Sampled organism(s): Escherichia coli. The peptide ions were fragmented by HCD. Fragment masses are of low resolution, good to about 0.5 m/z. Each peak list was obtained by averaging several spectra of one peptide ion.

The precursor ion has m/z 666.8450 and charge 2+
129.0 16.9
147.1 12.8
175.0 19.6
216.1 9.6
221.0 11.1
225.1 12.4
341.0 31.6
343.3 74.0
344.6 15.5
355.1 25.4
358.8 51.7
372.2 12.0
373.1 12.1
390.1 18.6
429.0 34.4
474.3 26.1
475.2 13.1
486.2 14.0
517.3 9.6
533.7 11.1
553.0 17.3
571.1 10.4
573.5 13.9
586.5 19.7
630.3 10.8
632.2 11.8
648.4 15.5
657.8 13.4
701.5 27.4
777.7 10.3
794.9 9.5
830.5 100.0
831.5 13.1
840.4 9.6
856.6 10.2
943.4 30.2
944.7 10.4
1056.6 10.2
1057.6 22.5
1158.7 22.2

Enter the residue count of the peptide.
12 residues in total.

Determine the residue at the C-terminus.
Lysine, K.

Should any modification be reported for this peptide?
No, none to report.

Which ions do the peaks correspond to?
343.3 is y3, 474.3 is y4, 573.5 is y5, 701.5 is y6, 830.5 is y7, 943.4 is y8, 1057.6 is y9, 1158.7 is y10, 175.0 is b2, 390.1 is b4, 632.2 is b6, 129.0 is y1-18, 372.2 is b4-18, 373.1 is b4-17, 486.2 is b5-17, 147.1 is y1 or a2, 657.8 is prec-18^2, 831.5 is y7 M+1

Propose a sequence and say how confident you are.
SSTNIEQVMPVK, probability 99%

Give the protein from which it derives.
Chromosome partition protein MukE (mukE, P22524), residues 2 to 13.